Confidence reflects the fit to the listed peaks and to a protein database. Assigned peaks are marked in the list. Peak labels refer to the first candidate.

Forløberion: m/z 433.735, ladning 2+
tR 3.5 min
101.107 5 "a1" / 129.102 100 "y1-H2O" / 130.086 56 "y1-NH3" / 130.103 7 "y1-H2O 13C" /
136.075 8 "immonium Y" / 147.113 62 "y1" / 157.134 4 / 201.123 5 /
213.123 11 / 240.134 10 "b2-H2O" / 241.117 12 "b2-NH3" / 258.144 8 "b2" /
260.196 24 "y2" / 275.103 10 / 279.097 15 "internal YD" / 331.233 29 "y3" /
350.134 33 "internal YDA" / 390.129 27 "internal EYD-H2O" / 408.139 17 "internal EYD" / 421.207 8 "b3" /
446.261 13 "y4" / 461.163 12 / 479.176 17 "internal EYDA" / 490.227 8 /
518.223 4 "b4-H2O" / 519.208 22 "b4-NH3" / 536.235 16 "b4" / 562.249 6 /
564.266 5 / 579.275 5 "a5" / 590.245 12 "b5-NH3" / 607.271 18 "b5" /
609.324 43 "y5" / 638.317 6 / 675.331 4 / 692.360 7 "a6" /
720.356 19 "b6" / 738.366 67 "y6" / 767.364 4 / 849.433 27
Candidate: KEYDALK
Certainty: 0.99
Other possibilities: -
Molecular formula: C39H63N9O13
Monoisotopic mass: 865.4545 Da
Share of listed intensity explained: 87%
Neutral mass: 865.455 Da
Order not shown by the fragments: none

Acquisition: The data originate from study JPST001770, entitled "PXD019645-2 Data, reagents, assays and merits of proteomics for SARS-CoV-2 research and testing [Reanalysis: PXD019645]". Peptides were produced with trypsin as the protease. The spectra were recorded on Orbitrap Fusion Lumos.